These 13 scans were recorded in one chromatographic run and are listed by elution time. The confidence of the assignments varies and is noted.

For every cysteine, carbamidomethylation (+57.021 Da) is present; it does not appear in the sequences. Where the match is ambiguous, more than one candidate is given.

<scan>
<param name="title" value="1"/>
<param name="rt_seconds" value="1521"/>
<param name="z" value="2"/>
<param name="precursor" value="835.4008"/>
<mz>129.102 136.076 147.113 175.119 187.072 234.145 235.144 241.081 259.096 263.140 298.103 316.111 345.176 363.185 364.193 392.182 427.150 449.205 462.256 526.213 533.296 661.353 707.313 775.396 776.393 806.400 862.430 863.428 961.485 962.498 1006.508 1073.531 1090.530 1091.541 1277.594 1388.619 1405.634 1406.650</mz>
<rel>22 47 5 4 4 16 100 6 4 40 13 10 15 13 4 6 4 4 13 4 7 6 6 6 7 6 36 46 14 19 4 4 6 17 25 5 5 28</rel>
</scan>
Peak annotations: -
ID: no reliable match

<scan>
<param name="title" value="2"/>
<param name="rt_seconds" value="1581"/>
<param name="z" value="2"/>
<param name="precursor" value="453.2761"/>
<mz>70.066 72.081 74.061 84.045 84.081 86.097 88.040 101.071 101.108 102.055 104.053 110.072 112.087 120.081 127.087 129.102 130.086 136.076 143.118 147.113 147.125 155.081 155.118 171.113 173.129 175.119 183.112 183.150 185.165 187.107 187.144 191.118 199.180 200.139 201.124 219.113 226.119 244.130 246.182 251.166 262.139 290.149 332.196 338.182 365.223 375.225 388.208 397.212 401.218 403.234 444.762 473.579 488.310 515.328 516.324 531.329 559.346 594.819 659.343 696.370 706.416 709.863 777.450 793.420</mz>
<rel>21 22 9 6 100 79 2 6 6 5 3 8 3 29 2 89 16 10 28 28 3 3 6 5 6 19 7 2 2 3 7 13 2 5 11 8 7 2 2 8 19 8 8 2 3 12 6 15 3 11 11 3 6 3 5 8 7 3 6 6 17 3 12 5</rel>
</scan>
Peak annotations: 84.081 -> K-NH3 immonium, 86.097 -> L/I immonium, 88.040 -> D immonium, 101.108 -> a1, 120.081 -> F immonium, 129.102 -> y1-H2O, 130.086 -> y1-NH3, 147.113 -> y1, 183.112 -> b2-NH3, 200.139 -> b2, 244.130 -> y2-H2O, 262.139 -> y2, 290.149 -> internal-AFA, 332.196 -> internal-FAL, 375.225 -> y3, 401.218 -> b4-NH3, 403.234 -> internal-AFAL, 444.762 -> prec-NH3++, 488.310 -> y4, 531.329 -> b5, 559.346 -> y5, 706.416 -> y6, 777.450 -> y7
ID: KAFALLDK, 55% or KFAALLDK, 20%
These differ by one swap of neighbours.

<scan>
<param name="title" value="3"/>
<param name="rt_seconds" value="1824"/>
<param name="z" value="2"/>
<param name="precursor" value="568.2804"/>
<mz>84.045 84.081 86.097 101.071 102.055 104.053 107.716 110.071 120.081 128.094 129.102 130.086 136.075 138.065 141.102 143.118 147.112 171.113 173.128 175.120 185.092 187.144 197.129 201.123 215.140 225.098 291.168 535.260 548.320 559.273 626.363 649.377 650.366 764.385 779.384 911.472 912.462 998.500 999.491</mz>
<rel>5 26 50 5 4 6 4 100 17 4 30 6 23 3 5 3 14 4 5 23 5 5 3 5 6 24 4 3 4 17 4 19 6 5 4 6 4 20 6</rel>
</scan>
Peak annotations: 86.097 -> L/I immonium, 110.071 -> H immonium, 120.081 -> F immonium, 136.075 -> Y immonium, 175.120 -> y1, 225.098 -> b2, 548.320 -> y4, 559.273 -> prec-H2O++, 649.377 -> y5, 764.385 -> y6, 911.472 -> y7, 998.500 -> y8
ID: HSFDTPLYR, 95%
PTMs: none; Calculated monoisotopic mass: 1134.5458 Da; Matched intensity: 63%; Bonds covered: 6 of 8; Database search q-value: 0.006

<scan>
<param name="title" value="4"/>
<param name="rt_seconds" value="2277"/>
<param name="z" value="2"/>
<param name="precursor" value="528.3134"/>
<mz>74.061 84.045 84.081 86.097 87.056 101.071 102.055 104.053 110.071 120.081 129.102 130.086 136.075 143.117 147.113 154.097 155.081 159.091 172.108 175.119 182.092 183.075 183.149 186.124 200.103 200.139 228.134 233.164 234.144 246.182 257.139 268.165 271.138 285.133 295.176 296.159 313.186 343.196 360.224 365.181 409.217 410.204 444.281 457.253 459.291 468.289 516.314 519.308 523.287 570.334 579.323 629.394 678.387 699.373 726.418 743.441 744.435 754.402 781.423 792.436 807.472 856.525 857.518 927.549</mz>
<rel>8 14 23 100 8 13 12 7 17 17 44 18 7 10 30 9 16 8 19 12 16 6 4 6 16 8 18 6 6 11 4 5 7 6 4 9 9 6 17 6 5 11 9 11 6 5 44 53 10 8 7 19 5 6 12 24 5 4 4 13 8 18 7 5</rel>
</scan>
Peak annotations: -
ID: no confident match

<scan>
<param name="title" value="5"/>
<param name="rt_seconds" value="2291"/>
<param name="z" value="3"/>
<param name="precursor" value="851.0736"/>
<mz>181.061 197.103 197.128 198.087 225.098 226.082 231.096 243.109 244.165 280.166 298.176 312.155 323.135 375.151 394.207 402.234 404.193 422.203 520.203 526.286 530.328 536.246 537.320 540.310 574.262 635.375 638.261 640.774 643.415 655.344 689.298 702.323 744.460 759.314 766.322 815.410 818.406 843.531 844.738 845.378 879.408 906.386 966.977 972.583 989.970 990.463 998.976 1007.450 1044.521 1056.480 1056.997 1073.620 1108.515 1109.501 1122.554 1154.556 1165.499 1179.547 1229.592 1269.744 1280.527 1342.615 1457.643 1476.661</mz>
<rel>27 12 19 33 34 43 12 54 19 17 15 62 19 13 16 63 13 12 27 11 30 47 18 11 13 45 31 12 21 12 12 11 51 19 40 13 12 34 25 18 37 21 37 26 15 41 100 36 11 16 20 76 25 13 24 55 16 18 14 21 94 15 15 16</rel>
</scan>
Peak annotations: -
ID: unidentified

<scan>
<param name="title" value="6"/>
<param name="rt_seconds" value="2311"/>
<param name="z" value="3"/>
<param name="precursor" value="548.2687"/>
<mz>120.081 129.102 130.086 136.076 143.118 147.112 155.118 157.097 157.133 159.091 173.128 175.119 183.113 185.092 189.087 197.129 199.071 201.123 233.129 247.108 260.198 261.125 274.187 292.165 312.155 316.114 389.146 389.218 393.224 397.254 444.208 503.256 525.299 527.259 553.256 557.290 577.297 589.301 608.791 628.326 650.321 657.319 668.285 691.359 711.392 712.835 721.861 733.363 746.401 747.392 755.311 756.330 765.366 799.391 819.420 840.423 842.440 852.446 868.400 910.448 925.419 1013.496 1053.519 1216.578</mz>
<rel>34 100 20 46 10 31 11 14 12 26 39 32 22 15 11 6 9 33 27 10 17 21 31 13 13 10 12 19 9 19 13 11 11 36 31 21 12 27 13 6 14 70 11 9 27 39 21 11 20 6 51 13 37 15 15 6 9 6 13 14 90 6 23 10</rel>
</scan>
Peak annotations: 120.081 -> F immonium, 136.076 -> Y immonium, 173.128 -> a2, 175.119 -> y1, 183.113 -> b2-H2O, 201.123 -> b2, 233.129 -> internal-PY-CO, 261.125 -> internal-PY, 292.165 -> internal-YK, 312.155 -> b3-H2O, 389.218 -> internal-PYK, 393.224 -> y3, 527.259 -> y9++, 553.256 -> y4, 608.791 -> y10++, 657.319 -> y11++, 668.285 -> y5, 712.835 -> y12-H2O++, 755.311 -> y6, 868.400 -> y7, 925.419 -> y8, 1053.519 -> y9, 1216.578 -> y10
ID: LSEPYKGISDCFAR, 99%
PTMs: only the fixed ones; Calculated monoisotopic mass: 1641.7821 Da; Matched intensity: 50%; Bonds covered: 11 of 13; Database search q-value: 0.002

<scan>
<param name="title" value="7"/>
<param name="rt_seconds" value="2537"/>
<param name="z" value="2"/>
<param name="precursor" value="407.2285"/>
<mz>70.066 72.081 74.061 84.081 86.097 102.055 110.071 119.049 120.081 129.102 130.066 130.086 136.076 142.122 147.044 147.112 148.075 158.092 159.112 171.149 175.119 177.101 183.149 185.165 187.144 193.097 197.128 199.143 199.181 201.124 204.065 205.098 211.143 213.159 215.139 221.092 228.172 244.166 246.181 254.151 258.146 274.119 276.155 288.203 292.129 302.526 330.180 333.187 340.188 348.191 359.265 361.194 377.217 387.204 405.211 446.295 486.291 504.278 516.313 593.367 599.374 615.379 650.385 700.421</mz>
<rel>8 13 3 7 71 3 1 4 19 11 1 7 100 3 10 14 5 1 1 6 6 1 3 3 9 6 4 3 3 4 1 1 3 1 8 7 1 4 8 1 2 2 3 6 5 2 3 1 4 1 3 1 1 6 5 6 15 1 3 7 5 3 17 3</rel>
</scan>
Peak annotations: 72.081 -> V immonium, 84.081 -> K-NH3 immonium, 86.097 -> L/I immonium, 120.081 -> F immonium, 129.102 -> y1-H2O, 130.086 -> y1-NH3, 136.076 -> Y immonium, 147.112 -> y1, 177.101 -> internal-GF-CO, 185.165 -> internal-LV-CO, 193.097 -> a2, 201.124 -> internal-SL, 205.098 -> internal-GF, 213.159 -> internal-LV, 215.139 -> y4-NH3++, 221.092 -> b2, 228.172 -> y2-H2O, 246.181 -> y2, 274.119 -> internal-GFS-H2O, 292.129 -> internal-GFS, 330.180 -> internal-FSL-H2O, 348.191 -> internal-FSL, 359.265 -> y3, 405.211 -> internal-GFSL, 446.295 -> y4, 593.367 -> y5, 650.385 -> y6
ID: YGFSLVK, 95%
PTMs: none; Calculated monoisotopic mass: 812.4432 Da; Matched intensity: 70%; Bonds covered: 6 of 6; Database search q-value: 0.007

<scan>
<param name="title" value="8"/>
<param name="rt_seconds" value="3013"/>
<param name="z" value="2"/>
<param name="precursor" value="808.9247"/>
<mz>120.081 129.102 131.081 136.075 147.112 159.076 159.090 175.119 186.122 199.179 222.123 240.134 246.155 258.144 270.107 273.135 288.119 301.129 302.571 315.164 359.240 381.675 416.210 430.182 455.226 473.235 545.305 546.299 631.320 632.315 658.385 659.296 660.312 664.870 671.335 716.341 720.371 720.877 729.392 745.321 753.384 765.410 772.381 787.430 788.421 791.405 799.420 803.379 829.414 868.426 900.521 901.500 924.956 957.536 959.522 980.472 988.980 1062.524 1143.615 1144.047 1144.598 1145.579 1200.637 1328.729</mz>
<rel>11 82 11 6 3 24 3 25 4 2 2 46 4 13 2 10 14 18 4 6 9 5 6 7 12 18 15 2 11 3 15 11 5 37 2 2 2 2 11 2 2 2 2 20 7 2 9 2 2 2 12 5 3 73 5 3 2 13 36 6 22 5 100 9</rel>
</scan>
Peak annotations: -
ID: no reliable match

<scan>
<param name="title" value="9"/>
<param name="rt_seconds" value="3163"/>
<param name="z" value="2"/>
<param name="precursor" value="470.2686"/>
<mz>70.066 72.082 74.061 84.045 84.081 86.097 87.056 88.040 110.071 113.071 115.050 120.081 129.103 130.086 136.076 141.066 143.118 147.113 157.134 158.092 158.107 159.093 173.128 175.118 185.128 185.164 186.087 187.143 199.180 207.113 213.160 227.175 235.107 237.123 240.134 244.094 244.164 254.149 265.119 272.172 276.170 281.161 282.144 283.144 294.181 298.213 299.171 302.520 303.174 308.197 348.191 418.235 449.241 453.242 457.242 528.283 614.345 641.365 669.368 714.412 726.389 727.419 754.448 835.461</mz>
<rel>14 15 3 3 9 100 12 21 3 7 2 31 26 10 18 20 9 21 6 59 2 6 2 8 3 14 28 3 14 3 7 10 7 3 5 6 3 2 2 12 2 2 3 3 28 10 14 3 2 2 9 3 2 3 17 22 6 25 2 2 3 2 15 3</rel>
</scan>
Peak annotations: 84.081 -> K-NH3 immonium, 86.097 -> L/I immonium, 87.056 -> a1, 120.081 -> F immonium, 129.103 -> y1-H2O, 130.086 -> y1-NH3, 147.113 -> y1, 157.134 -> internal-AL-CO, 158.092 -> a2, 185.128 -> internal-AL, 186.087 -> b2, 199.180 -> internal-LL-CO, 207.113 -> internal-SF-CO, 227.175 -> internal-LL, 235.107 -> internal-SF, 276.170 -> y2-H2O, 281.161 -> b3-H2O, 282.144 -> b3-NH3, 294.181 -> y2, 298.213 -> internal-ALL, 299.171 -> b3, 348.191 -> internal-LSF, 528.283 -> y4, 641.365 -> y5, 754.448 -> y6
ID: NALLSFFK, 75%

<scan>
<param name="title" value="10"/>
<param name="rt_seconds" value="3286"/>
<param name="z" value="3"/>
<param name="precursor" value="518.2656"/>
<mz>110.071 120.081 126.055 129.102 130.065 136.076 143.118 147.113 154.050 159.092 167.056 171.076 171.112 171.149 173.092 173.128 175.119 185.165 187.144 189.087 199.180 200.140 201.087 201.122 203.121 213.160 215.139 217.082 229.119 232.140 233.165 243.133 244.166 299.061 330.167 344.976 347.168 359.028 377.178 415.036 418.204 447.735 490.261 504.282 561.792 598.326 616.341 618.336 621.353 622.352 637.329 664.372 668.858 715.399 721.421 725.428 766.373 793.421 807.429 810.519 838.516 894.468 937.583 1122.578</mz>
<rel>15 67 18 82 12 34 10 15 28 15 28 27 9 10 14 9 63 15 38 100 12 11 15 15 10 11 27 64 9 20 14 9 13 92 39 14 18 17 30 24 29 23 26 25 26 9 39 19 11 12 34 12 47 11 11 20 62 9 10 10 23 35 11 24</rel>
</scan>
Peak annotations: -
ID: unknown

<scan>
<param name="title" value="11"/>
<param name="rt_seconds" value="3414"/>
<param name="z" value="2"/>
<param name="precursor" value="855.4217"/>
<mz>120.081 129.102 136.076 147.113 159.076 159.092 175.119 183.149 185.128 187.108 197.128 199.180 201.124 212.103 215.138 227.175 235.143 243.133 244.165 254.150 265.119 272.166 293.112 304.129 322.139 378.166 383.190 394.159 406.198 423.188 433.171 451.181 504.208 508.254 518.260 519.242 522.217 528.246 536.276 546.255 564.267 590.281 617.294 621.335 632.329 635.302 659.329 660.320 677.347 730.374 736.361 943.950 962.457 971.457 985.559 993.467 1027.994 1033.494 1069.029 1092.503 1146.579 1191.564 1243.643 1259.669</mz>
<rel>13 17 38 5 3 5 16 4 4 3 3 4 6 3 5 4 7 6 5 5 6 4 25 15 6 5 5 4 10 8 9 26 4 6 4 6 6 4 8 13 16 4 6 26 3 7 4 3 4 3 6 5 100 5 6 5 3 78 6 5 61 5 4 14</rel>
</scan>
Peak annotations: -
ID: unidentified

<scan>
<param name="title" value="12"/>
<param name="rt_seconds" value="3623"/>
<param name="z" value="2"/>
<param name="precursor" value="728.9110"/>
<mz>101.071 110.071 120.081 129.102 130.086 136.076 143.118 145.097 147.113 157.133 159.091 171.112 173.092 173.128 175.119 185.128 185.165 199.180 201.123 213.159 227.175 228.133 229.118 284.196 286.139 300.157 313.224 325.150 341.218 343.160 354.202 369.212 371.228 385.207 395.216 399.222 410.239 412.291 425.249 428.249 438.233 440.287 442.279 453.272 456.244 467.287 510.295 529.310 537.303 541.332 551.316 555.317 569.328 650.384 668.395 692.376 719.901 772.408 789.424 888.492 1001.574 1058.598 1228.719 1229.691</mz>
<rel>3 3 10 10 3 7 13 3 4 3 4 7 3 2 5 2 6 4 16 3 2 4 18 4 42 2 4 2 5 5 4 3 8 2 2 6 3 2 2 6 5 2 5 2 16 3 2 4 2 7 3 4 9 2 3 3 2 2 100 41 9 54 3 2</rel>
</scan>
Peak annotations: -
ID: no reliable match

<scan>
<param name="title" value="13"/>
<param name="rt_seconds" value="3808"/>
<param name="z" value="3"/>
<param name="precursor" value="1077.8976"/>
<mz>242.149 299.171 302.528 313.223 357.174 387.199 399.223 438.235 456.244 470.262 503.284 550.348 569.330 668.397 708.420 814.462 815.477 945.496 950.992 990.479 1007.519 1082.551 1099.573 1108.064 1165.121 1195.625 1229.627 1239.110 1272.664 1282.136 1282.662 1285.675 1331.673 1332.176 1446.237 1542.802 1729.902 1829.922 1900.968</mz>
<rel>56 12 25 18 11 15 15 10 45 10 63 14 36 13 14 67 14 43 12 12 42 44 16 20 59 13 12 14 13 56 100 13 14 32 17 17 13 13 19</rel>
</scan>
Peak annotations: -
ID: not identified

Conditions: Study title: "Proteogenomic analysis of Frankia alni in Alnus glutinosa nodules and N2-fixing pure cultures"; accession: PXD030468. Proteogenomic comparison of the nitrogen-fixing actinobacterium Frankia alni in symbiosis (Alnus glutinosa root nodules, 21 days after inoculation) with nitrogen-replete pure cultures grown on propionate and ammonium. Proteins were quantified by spectral counting to find those more or less abundant in nodules. Pellets lysed in LDS buffer with bead-beating, short SDS-PAGE, single-band in-gel reduction, iodoacetamide alkylation and trypsin digestion. NanoLC C18 60 min gradient on a Q Exactive HF, Top20 data-dependent acquisition, spectral counting. Conditions of this sample: organism: Frankia alni; strain: ACN14a. Protease for the digest: trypsin. The peptides were measured on Q Exactive HF.